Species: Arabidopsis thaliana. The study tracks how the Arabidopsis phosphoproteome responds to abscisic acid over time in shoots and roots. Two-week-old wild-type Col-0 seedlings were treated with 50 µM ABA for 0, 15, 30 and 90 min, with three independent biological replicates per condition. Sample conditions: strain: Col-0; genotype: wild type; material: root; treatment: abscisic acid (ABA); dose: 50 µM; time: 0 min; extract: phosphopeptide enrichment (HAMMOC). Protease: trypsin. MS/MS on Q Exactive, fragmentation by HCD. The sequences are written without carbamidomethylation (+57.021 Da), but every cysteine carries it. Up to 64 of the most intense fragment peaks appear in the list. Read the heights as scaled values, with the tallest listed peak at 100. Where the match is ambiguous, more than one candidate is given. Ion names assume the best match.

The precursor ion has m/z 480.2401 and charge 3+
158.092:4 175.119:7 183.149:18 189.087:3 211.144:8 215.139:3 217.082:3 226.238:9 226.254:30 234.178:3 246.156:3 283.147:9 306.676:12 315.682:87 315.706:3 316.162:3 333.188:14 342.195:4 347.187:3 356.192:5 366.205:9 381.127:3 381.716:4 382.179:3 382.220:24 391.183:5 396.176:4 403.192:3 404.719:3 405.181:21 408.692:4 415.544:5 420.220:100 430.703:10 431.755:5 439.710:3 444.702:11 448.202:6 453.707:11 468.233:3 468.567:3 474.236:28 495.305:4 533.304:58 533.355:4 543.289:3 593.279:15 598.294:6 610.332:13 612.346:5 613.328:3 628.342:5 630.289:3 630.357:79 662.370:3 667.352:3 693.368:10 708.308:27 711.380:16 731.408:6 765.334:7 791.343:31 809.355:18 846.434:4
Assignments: 420.220: y4, 315.682: y6++, 630.357: y6, 533.304: y5, 791.343: b7-H2O, 474.236: p-H2O+++, 708.308: b6, 382.220: b4-H3PO4, 405.181: b7++, 183.149: internal-PL-CO, 809.355: b7, 711.380: b7-H3PO4, 593.279: b5, 333.188: y3, 610.332: b6-H3PO4, 306.676: y6-H2O++, 444.702: b8-H2O++, 453.707: b8++, 366.205: y7++, 211.144: internal-PL, 175.119: y1, 731.408: y7, 612.346: y6-H2O, 356.192: b7-H3PO4++, 495.305: b5-H3PO4, 396.176: b7-H2O++, 158.092: y1-NH3, 846.434: y8, 189.087: internal-DT-CO, 404.719: b8-H3PO4++, 613.328: y6-NH3, 246.156: y2, 381.127: b3, 316.162: y3-NH3, 403.192: y4-NH3, 217.082: internal-DT
Candidate peptides:
- GRS(+79.97)VLDTPLSSAR | almost certain, 99%
PTMs: phosphorylation on S3 | Formula: C56H100N19O23P | Calculated mass: 1437.6977 Da | Mass error: +0.5 ppm | Intensity explained: 81% | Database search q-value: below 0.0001 | Source protein: Alkaline/neutral invertase CINV1 (CINV1, Q9LQF2) | Location: 64-76 | Species: Arabidopsis thaliana | Residues the ladder does not order: G1-S3, V4-L5